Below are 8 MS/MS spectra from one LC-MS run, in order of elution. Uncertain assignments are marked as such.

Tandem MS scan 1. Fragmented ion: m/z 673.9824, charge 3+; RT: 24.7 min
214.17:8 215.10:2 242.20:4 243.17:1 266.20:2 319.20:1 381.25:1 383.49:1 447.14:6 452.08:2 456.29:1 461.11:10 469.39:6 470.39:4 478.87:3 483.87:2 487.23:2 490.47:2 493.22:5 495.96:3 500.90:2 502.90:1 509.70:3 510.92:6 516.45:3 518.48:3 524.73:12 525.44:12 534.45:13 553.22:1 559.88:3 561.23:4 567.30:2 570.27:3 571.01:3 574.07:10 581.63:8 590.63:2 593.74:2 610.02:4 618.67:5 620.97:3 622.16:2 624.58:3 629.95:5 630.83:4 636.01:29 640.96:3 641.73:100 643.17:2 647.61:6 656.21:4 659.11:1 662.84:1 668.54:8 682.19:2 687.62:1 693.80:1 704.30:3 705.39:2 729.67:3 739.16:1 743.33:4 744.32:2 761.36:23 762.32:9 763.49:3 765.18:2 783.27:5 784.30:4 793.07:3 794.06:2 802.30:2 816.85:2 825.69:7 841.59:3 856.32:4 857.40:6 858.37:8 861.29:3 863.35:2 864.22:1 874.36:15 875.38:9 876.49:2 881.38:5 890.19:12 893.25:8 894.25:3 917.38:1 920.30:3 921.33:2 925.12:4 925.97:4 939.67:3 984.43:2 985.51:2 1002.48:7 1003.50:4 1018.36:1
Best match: S[+79.9663]GDRNGLTHQLGGLSQGSR
How sure: 90%
Precursor error: -1.5 ppm
Annotated peaks:
m/z 447.14: y4
m/z 461.11: b9-H3PO4^2+
m/z 524.73: b10-H3PO4^2+
m/z 534.45: y5
m/z 570.27: y11^2+
m/z 574.07: b10^2+
m/z 581.63: b11-H3PO4^2+
m/z 641.73: p-H3PO4^3+
m/z 704.30: y7
m/z 761.36: y8
m/z 762.32: y8 M+1
m/z 783.27: b8-H3PO4
m/z 874.36: y9 or b18-H3PO4^2+
m/z 881.38: b8
m/z 920.30: b9-H3PO4
m/z 921.33: b9-H3PO4 M+1
m/z 1002.48: y10
m/z 1003.50: y10 M+1

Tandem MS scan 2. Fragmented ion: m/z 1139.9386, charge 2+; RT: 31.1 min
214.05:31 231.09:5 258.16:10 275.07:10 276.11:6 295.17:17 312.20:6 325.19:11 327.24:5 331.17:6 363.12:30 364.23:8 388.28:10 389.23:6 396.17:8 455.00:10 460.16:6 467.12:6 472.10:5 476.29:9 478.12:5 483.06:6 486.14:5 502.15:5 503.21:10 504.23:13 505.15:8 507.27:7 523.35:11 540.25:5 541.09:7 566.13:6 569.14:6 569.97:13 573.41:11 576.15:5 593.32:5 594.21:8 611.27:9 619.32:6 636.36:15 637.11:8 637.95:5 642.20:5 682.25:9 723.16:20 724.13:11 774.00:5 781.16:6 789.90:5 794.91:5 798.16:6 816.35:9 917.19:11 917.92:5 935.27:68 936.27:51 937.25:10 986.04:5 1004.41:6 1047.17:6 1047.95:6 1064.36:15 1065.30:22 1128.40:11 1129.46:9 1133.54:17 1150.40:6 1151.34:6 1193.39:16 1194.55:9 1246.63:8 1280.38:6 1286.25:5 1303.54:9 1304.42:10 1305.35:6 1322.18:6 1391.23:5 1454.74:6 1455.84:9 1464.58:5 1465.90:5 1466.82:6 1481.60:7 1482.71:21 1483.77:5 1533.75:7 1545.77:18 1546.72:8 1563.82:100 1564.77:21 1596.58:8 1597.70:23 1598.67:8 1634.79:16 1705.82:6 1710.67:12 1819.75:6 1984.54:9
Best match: FM[+15.9949]C[+57.0215]NLDC[+57.0215]QEEPDSC[+57.0215]ISEK picked at isotope +1
How sure: 30%
Other possibilities: FM[+15.9949]C[+57.0215]NLDC[+57.0215]Q[+0.9840]EEPDSC[+57.0215]ISEK - 25%; FM[+15.9949]C[+57.0215]N[+0.9840]LDC[+57.0215]QEEPDSC[+57.0215]ISEK - 20%; none of these - 25%
Annotated peaks (first sequence):
m/z 258.16: y2-H2O
m/z 295.17: b2
m/z 363.12: y3
m/z 364.23: y3 M+1
m/z 455.00: b3
m/z 476.29: y4
m/z 541.09: a4
m/z 569.14: b4
m/z 619.32: y5-NH3
m/z 636.36: y5
m/z 682.25: b5
m/z 723.16: y6
m/z 724.13: y6 M+1
m/z 917.19: y8-H2O
m/z 935.27: y8
m/z 936.27: y8 M+1
m/z 1064.36: y9
m/z 1193.39: y10
m/z 1194.55: y10 M+1
m/z 1303.54: y11-H2O
m/z 1304.42: y11-NH3
m/z 1305.35: y11-NH3 M+1
m/z 1464.58: y12-NH3
m/z 1481.60: y12
m/z 1596.58: y13
m/z 1984.54: b16-H2O

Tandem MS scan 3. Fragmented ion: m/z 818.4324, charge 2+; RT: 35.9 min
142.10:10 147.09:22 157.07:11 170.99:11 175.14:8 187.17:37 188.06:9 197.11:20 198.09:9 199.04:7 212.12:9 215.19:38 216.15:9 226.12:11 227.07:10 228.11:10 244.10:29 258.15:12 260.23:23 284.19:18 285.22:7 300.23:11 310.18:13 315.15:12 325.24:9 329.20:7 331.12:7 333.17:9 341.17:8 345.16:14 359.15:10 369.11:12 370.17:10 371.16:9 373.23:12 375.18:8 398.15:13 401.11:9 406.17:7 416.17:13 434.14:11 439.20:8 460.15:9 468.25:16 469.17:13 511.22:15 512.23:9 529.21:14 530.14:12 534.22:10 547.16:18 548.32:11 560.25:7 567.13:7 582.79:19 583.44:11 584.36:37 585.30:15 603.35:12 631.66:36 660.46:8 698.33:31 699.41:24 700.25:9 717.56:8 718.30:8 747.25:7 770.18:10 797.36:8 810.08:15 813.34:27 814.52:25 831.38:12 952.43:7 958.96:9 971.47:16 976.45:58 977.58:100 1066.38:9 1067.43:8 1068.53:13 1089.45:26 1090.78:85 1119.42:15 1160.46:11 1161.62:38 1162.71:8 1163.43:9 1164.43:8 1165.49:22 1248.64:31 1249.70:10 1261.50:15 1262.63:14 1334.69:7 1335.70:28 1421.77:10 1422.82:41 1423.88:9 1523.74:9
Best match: ITSSSAIYDNPNLIK
How sure: 99%
Precursor error: -0.8 ppm
Annotated peaks:
m/z 147.09: y1
m/z 187.17: a2
m/z 197.11: b2-H2O
m/z 215.19: b2
m/z 260.23: y2
m/z 284.19: b3-H2O
m/z 373.23: y3
m/z 529.21: b6-H2O
m/z 547.16: b6
m/z 567.13: y5-NH3
m/z 584.36: y5
m/z 585.30: y5 M+1
m/z 660.46: b7
m/z 698.33: y6
m/z 813.34: y7
m/z 976.45: y8
m/z 1089.45: y9
m/z 1160.46: y10
m/z 1334.69: y12
m/z 1421.77: y13

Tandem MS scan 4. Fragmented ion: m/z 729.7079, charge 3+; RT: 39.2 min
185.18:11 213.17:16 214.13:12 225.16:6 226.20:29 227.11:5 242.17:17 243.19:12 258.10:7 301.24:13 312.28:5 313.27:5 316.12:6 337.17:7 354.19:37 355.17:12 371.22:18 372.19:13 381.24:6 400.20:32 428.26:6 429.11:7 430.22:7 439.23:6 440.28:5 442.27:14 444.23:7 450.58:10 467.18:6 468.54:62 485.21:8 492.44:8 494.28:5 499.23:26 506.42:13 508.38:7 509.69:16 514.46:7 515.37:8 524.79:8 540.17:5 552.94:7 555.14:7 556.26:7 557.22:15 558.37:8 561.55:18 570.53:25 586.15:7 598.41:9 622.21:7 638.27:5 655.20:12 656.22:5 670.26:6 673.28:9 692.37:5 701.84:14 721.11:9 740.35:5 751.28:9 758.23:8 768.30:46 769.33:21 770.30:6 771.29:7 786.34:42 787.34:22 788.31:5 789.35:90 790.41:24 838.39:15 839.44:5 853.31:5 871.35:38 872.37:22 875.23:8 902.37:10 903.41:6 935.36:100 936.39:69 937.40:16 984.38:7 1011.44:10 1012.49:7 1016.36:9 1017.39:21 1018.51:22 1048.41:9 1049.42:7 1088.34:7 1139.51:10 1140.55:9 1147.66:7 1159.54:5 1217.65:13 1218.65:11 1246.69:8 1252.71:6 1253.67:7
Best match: FSHLTSLPQQLPSQ[+0.9840]QLM[+15.9949]SK
How sure: 85%
Other possibilities: FSHLTSLPQQLPSQQ[+0.9840]LM[+15.9949]SK - 15%
Precursor error: -1.0 ppm
Annotated peaks (first sequence):
m/z 337.17: b6^2+
m/z 354.19: b3-H2O
m/z 355.17: b3-H2O M+1
m/z 381.24: y3
m/z 442.27: b8^2+
m/z 467.18: b4-H2O
m/z 468.54: y8^2+
m/z 485.21: b4
m/z 494.28: y4
m/z 506.42: b9^2+
m/z 524.79: y9^2+
m/z 570.53: b10^2+
m/z 586.15: b5
m/z 622.21: y5
m/z 655.20: b6-H2O
m/z 656.22: b6-H2O M+1
m/z 673.28: b6
m/z 701.84: y12^2+
m/z 751.28: y6
m/z 758.23: y13^2+ or a7
m/z 768.30: b7-H2O
m/z 769.33: b7-H2O M+1
m/z 786.34: b7
m/z 787.34: b7 M+1
m/z 838.39: y7
m/z 839.44: y7 M+1
m/z 935.36: y8
m/z 936.39: y8 M+1
m/z 1011.44: b9
m/z 1012.49: b9 M+1
m/z 1048.41: y9
m/z 1049.42: y9 M+1
m/z 1139.51: b10
m/z 1140.55: b10 M+1
m/z 1252.71: b11

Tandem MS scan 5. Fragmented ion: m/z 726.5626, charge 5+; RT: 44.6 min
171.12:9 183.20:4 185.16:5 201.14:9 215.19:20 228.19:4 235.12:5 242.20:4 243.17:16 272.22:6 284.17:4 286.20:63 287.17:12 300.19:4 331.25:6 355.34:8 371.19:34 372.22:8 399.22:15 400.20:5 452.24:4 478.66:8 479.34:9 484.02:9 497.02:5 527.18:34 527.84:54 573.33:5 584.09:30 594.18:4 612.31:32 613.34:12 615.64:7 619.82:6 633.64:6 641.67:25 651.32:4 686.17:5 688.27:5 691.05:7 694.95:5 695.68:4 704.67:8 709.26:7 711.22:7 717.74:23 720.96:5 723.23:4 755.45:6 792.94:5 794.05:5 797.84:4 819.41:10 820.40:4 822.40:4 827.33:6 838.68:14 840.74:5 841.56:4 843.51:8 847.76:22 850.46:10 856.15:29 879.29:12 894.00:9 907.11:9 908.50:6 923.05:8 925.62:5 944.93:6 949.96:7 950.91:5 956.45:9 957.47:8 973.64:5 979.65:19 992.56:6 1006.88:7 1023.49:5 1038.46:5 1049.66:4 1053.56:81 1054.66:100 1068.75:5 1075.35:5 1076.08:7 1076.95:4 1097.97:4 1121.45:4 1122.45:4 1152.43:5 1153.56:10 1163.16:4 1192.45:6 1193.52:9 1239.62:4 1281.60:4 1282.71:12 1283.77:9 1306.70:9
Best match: no confident match

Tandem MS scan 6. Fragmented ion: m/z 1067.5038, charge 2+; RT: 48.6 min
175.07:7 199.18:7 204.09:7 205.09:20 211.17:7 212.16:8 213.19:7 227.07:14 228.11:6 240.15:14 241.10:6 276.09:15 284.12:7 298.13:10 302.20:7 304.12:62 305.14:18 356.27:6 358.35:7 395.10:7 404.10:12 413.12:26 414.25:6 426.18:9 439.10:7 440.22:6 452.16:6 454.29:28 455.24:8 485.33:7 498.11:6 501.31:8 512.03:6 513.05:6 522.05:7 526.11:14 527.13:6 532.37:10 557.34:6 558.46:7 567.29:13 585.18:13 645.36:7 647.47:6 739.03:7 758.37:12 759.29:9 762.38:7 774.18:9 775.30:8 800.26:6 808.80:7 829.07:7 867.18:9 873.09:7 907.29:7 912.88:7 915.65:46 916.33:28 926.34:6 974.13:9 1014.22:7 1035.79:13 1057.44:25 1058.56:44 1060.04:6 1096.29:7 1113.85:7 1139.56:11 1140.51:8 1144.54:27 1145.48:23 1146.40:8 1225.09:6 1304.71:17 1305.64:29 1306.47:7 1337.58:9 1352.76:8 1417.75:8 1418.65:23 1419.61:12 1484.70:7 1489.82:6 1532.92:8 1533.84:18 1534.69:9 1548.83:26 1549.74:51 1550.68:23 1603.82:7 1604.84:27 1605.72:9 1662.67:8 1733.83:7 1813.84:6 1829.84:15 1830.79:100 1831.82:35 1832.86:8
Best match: M[+15.9949]GVPEADLC[+57.0215]SPSDLLQGTAR picked at isotope +1
How sure: 99%
Annotated peaks:
m/z 175.07: y1
m/z 205.09: b2
m/z 276.09: a3
m/z 304.12: b3
m/z 404.10: y4
m/z 532.37: y5
m/z 645.36: y6
m/z 758.37: y7
m/z 867.18: y16^2+
m/z 915.65: y17^2+
m/z 1057.44: y10
m/z 1144.54: y11
m/z 1145.48: y11 M+1
m/z 1304.71: y12
m/z 1417.75: y13
m/z 1603.82: y15
m/z 1829.84: y17

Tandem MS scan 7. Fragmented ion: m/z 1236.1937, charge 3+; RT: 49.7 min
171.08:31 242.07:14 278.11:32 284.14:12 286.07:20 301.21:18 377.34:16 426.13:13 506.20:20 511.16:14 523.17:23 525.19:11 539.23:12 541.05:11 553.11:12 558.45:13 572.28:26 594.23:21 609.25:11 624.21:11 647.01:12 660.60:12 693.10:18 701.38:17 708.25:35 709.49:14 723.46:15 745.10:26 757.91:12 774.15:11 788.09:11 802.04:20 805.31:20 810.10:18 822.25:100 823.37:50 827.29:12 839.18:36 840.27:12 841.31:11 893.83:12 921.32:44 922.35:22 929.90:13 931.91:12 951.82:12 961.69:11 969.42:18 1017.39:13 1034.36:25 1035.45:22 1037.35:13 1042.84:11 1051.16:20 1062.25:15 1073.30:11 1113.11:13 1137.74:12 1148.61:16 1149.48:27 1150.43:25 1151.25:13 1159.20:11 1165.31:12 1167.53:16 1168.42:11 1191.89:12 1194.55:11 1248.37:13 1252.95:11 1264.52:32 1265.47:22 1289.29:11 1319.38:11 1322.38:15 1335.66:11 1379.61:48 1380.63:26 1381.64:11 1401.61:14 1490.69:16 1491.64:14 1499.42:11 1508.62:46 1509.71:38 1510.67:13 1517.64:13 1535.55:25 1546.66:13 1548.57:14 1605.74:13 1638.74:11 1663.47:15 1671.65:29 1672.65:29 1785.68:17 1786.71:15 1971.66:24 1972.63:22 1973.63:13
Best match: TS[+79.9663]DPSAAVNHVSSTTSLGENYEDDDLVNSDEVMK
How sure: 50%
Other possibilities: TSDPS[+79.9663]AAVNHVSSTTSLGENYEDDDLVNSDEVMK - 20%; T[+79.9663]SDPSAAVNHVSSTTSLGENYEDDDLVNSDEVMK - 10%; TSDPSAAVNHVS[+79.9663]STTSLGENYEDDDLVNSDEVMK - 5%
Annotated peaks (first sequence):
m/z 171.08: b2-H3PO4
m/z 278.11: y2
m/z 286.07: b3-H3PO4
m/z 506.20: y4
m/z 708.25: y6
m/z 805.31: y7-NH3
m/z 822.25: y7
m/z 823.37: y7 M+1
m/z 921.32: y8
m/z 922.35: y8 M+1
m/z 961.69: b19^2+
m/z 969.42: b20-H3PO4^2+
m/z 1017.39: y9-NH3
m/z 1034.36: y9
m/z 1042.84: y18^2+
m/z 1051.16: b21-H3PO4^2+
m/z 1149.48: y10
m/z 1264.52: y11
m/z 1265.47: y11 M+1
m/z 1379.61: y12
m/z 1380.63: y12 M+1
m/z 1499.42: y27^2+
m/z 1508.62: y13
m/z 1509.71: y13 M+1
m/z 1517.64: b15-H2O
m/z 1535.55: b15
m/z 1671.65: y14
m/z 1672.65: y14 M+1
m/z 1785.68: y15
m/z 1786.71: y15 M+1
m/z 1971.66: y17
m/z 1972.63: y17 M+1

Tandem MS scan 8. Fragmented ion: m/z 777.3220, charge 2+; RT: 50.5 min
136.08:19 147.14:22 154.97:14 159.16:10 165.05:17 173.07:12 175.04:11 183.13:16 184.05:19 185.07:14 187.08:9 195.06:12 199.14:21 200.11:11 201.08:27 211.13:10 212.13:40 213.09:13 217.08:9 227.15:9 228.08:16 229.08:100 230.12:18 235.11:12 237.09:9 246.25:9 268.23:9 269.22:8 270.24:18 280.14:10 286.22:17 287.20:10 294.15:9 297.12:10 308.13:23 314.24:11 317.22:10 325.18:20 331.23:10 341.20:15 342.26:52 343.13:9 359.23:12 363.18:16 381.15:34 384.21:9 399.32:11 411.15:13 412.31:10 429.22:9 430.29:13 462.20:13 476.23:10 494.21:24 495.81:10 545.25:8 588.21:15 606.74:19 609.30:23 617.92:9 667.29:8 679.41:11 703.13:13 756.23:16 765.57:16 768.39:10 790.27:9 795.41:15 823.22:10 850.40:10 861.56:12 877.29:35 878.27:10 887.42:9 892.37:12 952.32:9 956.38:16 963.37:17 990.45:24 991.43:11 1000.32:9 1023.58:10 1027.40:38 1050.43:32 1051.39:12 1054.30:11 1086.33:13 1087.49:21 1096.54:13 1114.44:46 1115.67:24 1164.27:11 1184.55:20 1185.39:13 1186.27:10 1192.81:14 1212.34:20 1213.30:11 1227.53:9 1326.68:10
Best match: NNLSAS[+79.9663]MFDLSM[+15.9949]K
How sure: 99%
Precursor error: -0.5 ppm
Annotated peaks:
m/z 147.14: y1
m/z 201.08: a2
m/z 211.13: b2-H2O
m/z 212.13: b2-NH3
m/z 229.08: b2
m/z 294.15: y2
m/z 314.24: a3
m/z 325.18: b3-NH3
m/z 342.26: b3
m/z 363.18: y3-H2O
m/z 381.15: y3
m/z 411.15: b4-H2O
m/z 429.22: b4
m/z 476.23: y4-H2O
m/z 494.21: y4
m/z 606.74: y10^2+
m/z 609.30: y5
m/z 667.29: b6
m/z 756.23: y6
m/z 768.39: p-H2O^2+
m/z 887.42: y7
m/z 956.38: y8-H3PO4
m/z 1027.40: y9-H3PO4
m/z 1054.30: y8
m/z 1114.44: y10-H3PO4
m/z 1212.34: y10
m/z 1213.30: y10 M+1
m/z 1227.53: y11-H3PO4

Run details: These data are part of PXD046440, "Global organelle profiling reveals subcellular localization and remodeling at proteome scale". Species listed for the study: Homo sapiens and Human coronavirus OC43. Digestion: trypsin. Spectra were acquired by HCD fragmentation; the instrument was Orbitrap Fusion Lumos. Expect fragment mass errors of up to 0.5 m/z.